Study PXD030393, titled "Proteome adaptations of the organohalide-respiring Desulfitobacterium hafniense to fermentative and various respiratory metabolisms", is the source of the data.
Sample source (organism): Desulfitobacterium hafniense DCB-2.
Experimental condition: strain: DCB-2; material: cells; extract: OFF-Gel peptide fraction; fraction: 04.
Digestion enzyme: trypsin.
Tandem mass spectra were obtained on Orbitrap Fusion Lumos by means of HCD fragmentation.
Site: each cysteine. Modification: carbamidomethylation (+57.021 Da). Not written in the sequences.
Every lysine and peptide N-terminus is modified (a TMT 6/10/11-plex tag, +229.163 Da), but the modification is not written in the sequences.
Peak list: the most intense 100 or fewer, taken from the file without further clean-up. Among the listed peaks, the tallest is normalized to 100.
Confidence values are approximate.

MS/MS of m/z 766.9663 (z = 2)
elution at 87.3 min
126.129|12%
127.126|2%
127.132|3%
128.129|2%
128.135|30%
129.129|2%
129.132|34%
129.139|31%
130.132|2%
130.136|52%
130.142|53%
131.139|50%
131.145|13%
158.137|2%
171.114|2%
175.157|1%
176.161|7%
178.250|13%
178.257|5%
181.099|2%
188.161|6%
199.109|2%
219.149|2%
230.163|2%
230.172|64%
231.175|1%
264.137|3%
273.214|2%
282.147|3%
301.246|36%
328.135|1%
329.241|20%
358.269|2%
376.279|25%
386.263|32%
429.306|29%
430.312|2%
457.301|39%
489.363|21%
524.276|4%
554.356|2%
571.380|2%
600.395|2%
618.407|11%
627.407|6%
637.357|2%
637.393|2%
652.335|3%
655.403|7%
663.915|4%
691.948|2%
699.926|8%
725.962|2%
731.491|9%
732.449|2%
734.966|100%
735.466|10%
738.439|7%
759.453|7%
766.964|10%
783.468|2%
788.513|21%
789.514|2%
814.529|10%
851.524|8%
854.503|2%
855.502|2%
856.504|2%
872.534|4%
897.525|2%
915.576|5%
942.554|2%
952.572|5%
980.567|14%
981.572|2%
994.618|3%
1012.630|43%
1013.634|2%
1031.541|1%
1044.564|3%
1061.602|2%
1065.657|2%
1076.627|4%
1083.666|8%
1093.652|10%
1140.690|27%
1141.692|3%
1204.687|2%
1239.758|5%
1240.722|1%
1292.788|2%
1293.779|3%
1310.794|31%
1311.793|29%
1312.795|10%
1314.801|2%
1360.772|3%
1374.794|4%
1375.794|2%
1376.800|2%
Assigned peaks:
y1 +K: 376.279
y2 +L: 489.363
y3 +E: 618.407
y4 +L: 731.491
y7 +PTM[Oxidation]: 1076.627
y9 +GA: 1204.687
b1 +V: 329.241
b2 +G: 386.263
b3 +A: 457.301
b4 +P: 554.356
b5 +T: 655.403
b8 +M[Oxidation]LE: 1044.564
y3-H2O: 600.395
y5-CH4SO: 814.529
y6-CH4SO: 915.576
y7-CH4SO: 1012.630
y8-CH4SO: 1083.666
y9-CH4SO: 1140.690
b5-H2O: 637.393
b6-CH4SO: 738.439
b7-CH4SO: 851.524
b8-CH4SO: 980.567
b9-CH4SO: 1093.652
a1: 301.246
a2: 358.269
a3: 429.306
a5: 627.407
parent-CH4SO++: 734.966
parent++: 766.964
intact tag: 230.172
reporter ion: 126.129
reporter ion: 127.126
reporter ion: 127.132
reporter ion: 128.129
reporter ion: 128.135
reporter ion: 129.129
reporter ion: 129.132
reporter ion: 129.139
reporter ion: 130.132
reporter ion: 130.136
reporter ion: 130.142
reporter ion: 131.139
reporter ion: 131.145
intact tag isotope: 231.175
a3 isotope: 430.312
parent-CH4SO++ isotope: 735.466
b8-CH4SO isotope: 981.572
y7-CH4SO isotope: 1013.634
y9-CH4SO isotope: 1141.692
Interpretation: VGAPTM[Oxidation]LELK
Posterior probability: 0.99
Mods: oxidation on M6 | Monoisotopic mass: 1531.9049 Da | Explained intensity: 79% | Cleavages seen: 9 of 9 | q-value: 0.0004 | From protein: 60 kDa chaperonin (Dhaf_0740, B8FW18) | Order not shown by the fragments: none